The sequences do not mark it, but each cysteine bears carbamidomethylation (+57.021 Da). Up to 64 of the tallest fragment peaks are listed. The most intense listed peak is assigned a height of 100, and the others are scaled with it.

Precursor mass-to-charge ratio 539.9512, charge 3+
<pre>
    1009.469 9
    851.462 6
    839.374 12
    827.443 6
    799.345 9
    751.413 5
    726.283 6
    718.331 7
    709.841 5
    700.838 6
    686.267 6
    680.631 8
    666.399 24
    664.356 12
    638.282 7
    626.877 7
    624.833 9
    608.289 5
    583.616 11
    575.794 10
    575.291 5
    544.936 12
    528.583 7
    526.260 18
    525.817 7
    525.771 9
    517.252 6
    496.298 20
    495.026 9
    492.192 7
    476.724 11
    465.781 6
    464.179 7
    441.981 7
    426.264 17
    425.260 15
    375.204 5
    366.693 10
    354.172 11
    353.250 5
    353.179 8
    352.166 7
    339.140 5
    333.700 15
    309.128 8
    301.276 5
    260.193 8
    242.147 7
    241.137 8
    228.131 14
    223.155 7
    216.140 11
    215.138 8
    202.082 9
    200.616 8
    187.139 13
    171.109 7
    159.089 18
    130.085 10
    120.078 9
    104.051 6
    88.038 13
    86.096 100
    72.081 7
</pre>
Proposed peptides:
- (-17.03)-QQDHYALLGLAHLR, probability 90%
Modified residues: cyclisation to pyroglutamate on the N-terminus; Molecular formula: C73H112N22O20; Precursor error: -6.5 ppm; Matched intensity: 35%; Bonds covered: 7 of 13; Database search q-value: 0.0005; Neutral mass: 1616.832 Da
Assignments:
<pre>
    1009.469 9 (b9)
    851.462 6 (unassigned)
    839.374 12 (b7)
    827.443 6 (unassigned)
    799.345 9 (unassigned)
    751.413 5 (unassigned)
    726.283 6 (b6)
    718.331 7 (unassigned)
    709.841 5 (unassigned)
    700.838 6 (unassigned)
    686.267 6 (unassigned)
    680.631 8 (unassigned)
    666.399 24 (y6)
    664.356 12 (unassigned)
    638.282 7 (unassigned)
    626.877 7 (unassigned)
    624.833 9 (unassigned)
    608.289 5 (unassigned)
    583.616 11 (unassigned)
    575.794 10 (unassigned)
    575.291 5 (unassigned)
    544.936 12 (unassigned)
    528.583 7 (unassigned)
    526.260 18 (unassigned)
    525.817 7 (unassigned)
    525.771 9 (unassigned)
    517.252 6 (unassigned)
    496.298 20 (y4)
    495.026 9 (unassigned)
    492.192 7 (b4)
    476.724 11 (b8^2)
    465.781 6 (unassigned)
    464.179 7 (unassigned)
    441.981 7 (unassigned)
    426.264 17 (unassigned)
    425.260 15 (y3)
    375.204 5 (unassigned)
    366.693 10 (unassigned)
    354.172 11 (unassigned)
    353.250 5 (unassigned)
    353.179 8 (unassigned)
    352.166 7 (unassigned)
    339.140 5 (unassigned)
    333.700 15 (y6^2)
    309.128 8 (unassigned)
    301.276 5 (unassigned)
    260.193 8 (unassigned)
    242.147 7 (GLA internal)
    241.137 8 (unassigned)
    228.131 14 (unassigned)
    223.155 7 (unassigned)
    216.140 11 (unassigned)
    215.138 8 (unassigned)
    202.082 9 (unassigned)
    200.616 8 (unassigned)
    187.139 13 (unassigned)
    171.109 7 (unassigned)
    159.089 18 (unassigned)
    130.085 10 (unassigned)
    120.078 9 (unassigned)
    104.051 6 (unassigned)
    88.038 13 (imm D)
    86.096 100 (imm L/I)
    72.081 7 (unassigned)
</pre>

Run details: Sample species: Morus alba. Conditions of this sample: material: suspension culture cells; extract: total protein, phenol extraction, tryptic digest; treatment: control (unelicited); time: 72 h. Proteins were cut into peptides with trypsin. MS2 spectra: CID, acquired on 6550 iFunnel Q-TOF LC/MS.